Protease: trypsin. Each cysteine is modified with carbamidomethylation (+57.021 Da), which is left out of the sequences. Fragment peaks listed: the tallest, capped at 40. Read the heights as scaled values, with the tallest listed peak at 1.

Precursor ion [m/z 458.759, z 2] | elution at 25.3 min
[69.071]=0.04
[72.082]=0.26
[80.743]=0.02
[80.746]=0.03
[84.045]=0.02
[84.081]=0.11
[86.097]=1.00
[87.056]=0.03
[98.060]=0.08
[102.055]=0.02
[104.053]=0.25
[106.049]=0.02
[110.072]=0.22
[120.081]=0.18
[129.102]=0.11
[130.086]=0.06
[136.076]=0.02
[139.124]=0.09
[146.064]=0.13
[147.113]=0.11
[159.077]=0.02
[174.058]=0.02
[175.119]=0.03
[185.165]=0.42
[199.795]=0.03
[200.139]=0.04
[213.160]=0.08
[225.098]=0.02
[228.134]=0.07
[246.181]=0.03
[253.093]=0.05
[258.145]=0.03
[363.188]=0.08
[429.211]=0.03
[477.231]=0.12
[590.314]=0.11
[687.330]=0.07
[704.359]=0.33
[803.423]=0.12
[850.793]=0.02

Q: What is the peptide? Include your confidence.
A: IVNLNSEK
Match probability: 99%

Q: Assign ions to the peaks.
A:
- y1, 147.11
- y3, 363.19
- y4, 477.23
- y5, 590.31
- y6, 704.36
- y7, 803.42
- b2, 213.16
- y1-H2O, 129.10
- y1-NH3, 130.09
- y2-H2O, 258.15
- y6-NH3, 687.33
- a2, 185.17
- internal NL-CO, 200.14
- internal NL, 228.13
- internal NLNS, 429.21
- imm. V, 72.08
- imm. E-H2O, 84.05
- imm. K-NH3, 84.08
- imm. L/I, 86.10
- imm. N, 87.06
- imm. E, 102.06

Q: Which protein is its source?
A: CSP domain-containing protein (G4LYZ0), residues 97 to 104.

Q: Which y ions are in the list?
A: y1, y3, y4, y5, y6 and y7.

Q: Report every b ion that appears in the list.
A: b2.

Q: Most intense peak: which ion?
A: That's imm. L/I at m/z 86.097, in other words the immonium ion of leucine or isoleucine.